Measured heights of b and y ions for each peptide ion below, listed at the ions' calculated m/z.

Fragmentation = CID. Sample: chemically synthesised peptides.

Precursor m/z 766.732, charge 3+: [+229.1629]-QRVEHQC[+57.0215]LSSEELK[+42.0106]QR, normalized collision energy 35
257.669/500 b2^2+; 293.687/200 y4^2+
303.178/500 y2; 307.203/200 b3^2+
358.229/1000 b1; 371.724/3000 b4^2+
422.730/300 y6^2+; 440.254/3200 b5^2+
466.246/200 y7^2+; 473.283/1800 y3
504.283/5497 b6^2+; 509.762/400 y8^2+
514.330/800 b2; 566.304/300 y9^2+
584.298/4699 b7^2+; 586.367/5097 y4
613.398/600 b3; 640.840/3000 b8^2+
646.319/300 y10^2+; 684.356/2900 b9^2+
710.348/1899 y11^2+; 715.410/4299 y5
727.872/1200 b10^2+; 742.441/2800 b4
778.878/1200 y12^2+; 792.393/3899 b11^2+
843.399/1200 y13^2+; 844.452/2500 y6
856.915/9398 b12^2+; 879.500/3200 b5
892.933/400 y14^2+; 913.457/5297 b13^2+
931.484/5800 y7; 970.984/1000 y15^2+
998.510/3300 b14^2+; 1007.558/1100 b6
1018.516/9999 y8; 1062.539/4899 b15^2+
1131.600/3401 y9; 1280.673/300 b8
1291.631/3000 y10; 1419.690/500 y11
1556.749/1300 y12; 1825.906/100 b13

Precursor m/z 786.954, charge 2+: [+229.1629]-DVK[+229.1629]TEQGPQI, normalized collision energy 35
345.197/1100 b1; 357.213/500 y3
414.235/300 y4; 444.266/400 b2
516.310/1600 b5^2+; 542.293/300 y5
580.340/3401 b6^2+; 608.851/2199 b7^2+
614.859/100 y9^2+; 657.377/1300 b8^2+
671.336/100 y6; 721.406/9999 b9^2+
772.384/400 y7; 801.523/600 b3
902.571/500 b4; 1031.614/1500 b5
1129.641/500 y8; 1159.672/1300 b6
1216.694/1200 b7; 1228.710/900 y9

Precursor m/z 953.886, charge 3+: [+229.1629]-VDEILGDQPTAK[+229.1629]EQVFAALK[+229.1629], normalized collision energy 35
329.239/600 b1; 376.276/1899 y1
444.266/3501 b2; 489.360/1400 y2
560.397/1600 y3; 573.308/3100 b3
631.434/1800 y4; 686.392/2600 b4
746.469/1100 y9^2+; 778.502/3798 y5
781.987/1200 y10^2+; 799.476/3000 b5
832.511/800 y11^2+; 856.498/800 b6
863.493/1899 b12^2+; 877.571/1600 y6
881.037/3601 y12^2+; 928.014/2800 b13^2+
945.067/2099 y13^2+; 971.525/9999 b7
992.044/3999 b14^2+; 1002.580/1100 y14^2+
1005.629/1600 y7; 1031.091/3000 y15^2+
1041.578/2300 b15^2+; 1087.633/1899 y16^2+
1099.583/2600 b8; 1115.112/1500 b16^2+
1134.672/1600 y8; 1144.175/2400 y17^2+
1150.631/3401 b17^2+; 1186.149/3401 b18^2+
1208.696/2500 y18^2+; 1242.691/2500 b19^2+
1266.210/2700 y19^2+; 1297.684/300 b10
1368.721/400 b11; 1491.930/500 y9
1562.967/200 y10; 1664.015/200 y11
1761.068/400 y12